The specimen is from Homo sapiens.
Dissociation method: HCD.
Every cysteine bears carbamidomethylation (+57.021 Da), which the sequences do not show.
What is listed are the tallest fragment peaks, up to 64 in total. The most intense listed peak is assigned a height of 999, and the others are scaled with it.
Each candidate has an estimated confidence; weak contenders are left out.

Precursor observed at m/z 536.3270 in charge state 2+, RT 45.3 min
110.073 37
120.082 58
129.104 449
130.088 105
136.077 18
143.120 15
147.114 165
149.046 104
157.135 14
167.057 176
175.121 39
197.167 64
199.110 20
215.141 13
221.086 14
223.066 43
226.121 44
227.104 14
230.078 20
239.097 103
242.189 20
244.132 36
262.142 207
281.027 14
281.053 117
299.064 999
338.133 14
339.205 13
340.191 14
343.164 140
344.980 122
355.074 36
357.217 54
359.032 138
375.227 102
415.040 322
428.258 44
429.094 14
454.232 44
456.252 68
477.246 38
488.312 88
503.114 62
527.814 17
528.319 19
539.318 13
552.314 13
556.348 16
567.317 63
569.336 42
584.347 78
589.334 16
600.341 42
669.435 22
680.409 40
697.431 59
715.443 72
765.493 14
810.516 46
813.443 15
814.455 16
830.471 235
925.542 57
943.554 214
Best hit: KLDNILLDK
Posterior probability: 99%
Lower-ranked matches: none close
Formula: C48H86N12O15 | Precursor error: +5.5 ppm | Cleavages seen: 7 of 8 | Species: Homo sapiens | Measured neutral mass: 1070.639 Da | Order not fixed by the main ion series: N4-I5
Annotation:
110.073 37 ?
120.082 58 ?
129.104 449 y1-H2O
130.088 105 y1-NH3
136.077 18 ?
143.120 15 ?
147.114 165 y1
149.046 104 ?
157.135 14 ?
167.057 176 ?
175.121 39 ?
197.167 64 ?
199.110 20 ?
215.141 13 ?
221.086 14 ?
223.066 43 ?
226.121 44 ?
227.104 14 ?
230.078 20 ?
239.097 103 ?
242.189 20 b2
244.132 36 y2-H2O
262.142 207 y2
281.027 14 ?
281.053 117 ?
299.064 999 ?
338.133 14 ?
339.205 13 b3-H2O
340.191 14 b3-NH3
343.164 140 internal-LDN
344.980 122 ?
355.074 36 ?
357.217 54 b3
359.032 138 ?
375.227 102 y3
415.040 322 ?
428.258 44 ?
429.094 14 ?
454.232 44 b4-NH3
456.252 68 internal-LDNI
477.246 38 ?
488.312 88 y4
503.114 62 ?
527.814 17 prec-NH3 2+
528.319 19 prec-NH3 2+ M+1
539.318 13 ?
552.314 13 ?
556.348 16 a5
567.317 63 b5-NH3
569.336 42 ?
584.347 78 b5
589.334 16 ?
600.341 42 ?
669.435 22 a6
680.409 40 b6-NH3
697.431 59 b6
715.443 72 y6
765.493 14 ?
810.516 46 b7
813.443 15 y7-NH3
814.455 16 ?
830.471 235 y7
925.542 57 b8
943.554 214 y8